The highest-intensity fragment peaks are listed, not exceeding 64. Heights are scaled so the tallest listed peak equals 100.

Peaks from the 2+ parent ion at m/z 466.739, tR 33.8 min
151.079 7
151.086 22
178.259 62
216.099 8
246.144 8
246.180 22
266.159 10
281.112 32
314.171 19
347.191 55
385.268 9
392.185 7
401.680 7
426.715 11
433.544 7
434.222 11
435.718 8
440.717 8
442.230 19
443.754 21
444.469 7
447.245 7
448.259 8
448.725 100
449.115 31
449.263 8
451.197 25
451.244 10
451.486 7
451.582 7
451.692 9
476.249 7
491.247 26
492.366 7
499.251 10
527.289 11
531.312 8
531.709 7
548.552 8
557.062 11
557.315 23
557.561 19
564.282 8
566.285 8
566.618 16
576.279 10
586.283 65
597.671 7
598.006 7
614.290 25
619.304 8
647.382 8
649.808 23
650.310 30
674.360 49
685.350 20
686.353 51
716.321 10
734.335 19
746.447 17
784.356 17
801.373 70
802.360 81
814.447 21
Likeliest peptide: VVDQGSTNL [near certain]
Mods: none
Chemical formula: C38H65N11O16
Calculated monoisotopic mass: 931.4611 Da
Share of listed intensity explained: 25%
Backbone bonds with an ion: 7 of 8
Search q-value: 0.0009
From protein: Gamma-adducin (ADD3, Q9UEY8)
Position in protein: 198-206
Species: Homo sapiens
Residues the ladder does not order: none
Annotation:
151.079 7 n/a
151.086 22 n/a
178.259 62 n/a
216.099 8 n/a
246.144 8 y2
246.180 22 n/a
266.159 10 n/a
281.112 32 n/a
314.171 19 b3
347.191 55 y3
385.268 9 n/a
392.185 7 n/a
401.680 7 n/a
426.715 11 n/a
433.544 7 n/a
434.222 11 y4
435.718 8 n/a
440.717 8 n/a
442.230 19 b4
443.754 21 n/a
444.469 7 n/a
447.245 7 n/a
448.259 8 n/a
448.725 100 n/a
449.115 31 n/a
449.263 8 n/a
451.197 25 n/a
451.244 10 n/a
451.486 7 n/a
451.582 7 n/a
451.692 9 n/a
476.249 7 n/a
491.247 26 y5
492.366 7 n/a
499.251 10 b5
527.289 11 n/a
531.312 8 n/a
531.709 7 n/a
548.552 8 n/a
557.062 11 n/a
557.315 23 n/a
557.561 19 n/a
564.282 8 n/a
566.285 8 n/a
566.618 16 n/a
576.279 10 n/a
586.283 65 b6
597.671 7 n/a
598.006 7 n/a
614.290 25 n/a
619.304 8 y6
647.382 8 n/a
649.808 23 n/a
650.310 30 n/a
674.360 49 n/a
685.350 20 n/a
686.353 51 n/a
716.321 10 y7-H2O
734.335 19 y7
746.447 17 n/a
784.356 17 n/a
801.373 70 b8
802.360 81 n/a
814.447 21 n/a

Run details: Material from Homo sapiens was analysed. Sample details: material: brain tumor tissue; clinical group: medulloblastoma; extract: HLA class I immunoprecipitation (W6/32). Protease treatment was omitted before the peptides were measured. The spectra come from Orbitrap Fusion Lumos, and fragmentation was by CID.